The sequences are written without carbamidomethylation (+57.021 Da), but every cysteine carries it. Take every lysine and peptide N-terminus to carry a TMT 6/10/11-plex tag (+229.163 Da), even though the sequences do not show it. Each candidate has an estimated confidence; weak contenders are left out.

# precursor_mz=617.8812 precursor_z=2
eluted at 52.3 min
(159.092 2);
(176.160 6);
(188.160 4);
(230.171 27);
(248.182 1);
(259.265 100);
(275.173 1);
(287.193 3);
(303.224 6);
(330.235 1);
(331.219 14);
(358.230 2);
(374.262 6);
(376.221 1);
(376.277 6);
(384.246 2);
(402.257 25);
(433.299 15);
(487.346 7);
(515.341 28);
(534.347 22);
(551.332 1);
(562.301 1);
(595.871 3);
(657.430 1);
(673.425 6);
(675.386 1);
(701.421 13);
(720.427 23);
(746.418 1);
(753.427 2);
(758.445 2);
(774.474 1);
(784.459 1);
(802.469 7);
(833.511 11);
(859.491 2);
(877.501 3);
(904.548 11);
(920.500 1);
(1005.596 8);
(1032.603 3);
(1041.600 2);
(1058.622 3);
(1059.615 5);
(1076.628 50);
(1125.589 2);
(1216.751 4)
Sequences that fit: {"TALWTGK": "99%"}
Modified residues: only the fixed ones | Elemental formula: C52[13C]8H97N11[15N]2O14 | Bonds covered: 6 of 6 | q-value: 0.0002 | Protein's organism: Bacillus subtilis | Neutral mass: 1233.748 Da
Annotated peaks: y1 = 376.28, y2 = 433.30, y3 = 534.35, y4 = 720.43, y5 = 833.51, y6 = 904.55, b1 = 331.22, b2 = 402.26, b3 = 515.34, b4 = 701.42, b5 = 802.47, b6 = 859.49, b2-18 = 384.25, b5-18 = 784.46, a1 = 303.22, a2 = 374.26, a3 = 487.35, a4 = 673.43, a5 = 774.47, immonium W = 159.09, cleaved tag = 230.17

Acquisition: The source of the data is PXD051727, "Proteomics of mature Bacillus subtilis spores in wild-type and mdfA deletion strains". Sampled organism(s): Bacillus subtilis PY79. Recorded for this sample: strain: PY79; material: mature spores; extract: high pH reversed-phase peptide fraction; fraction: 8. Enzymatic digestion was performed using trypsin. Acquired on Orbitrap Fusion.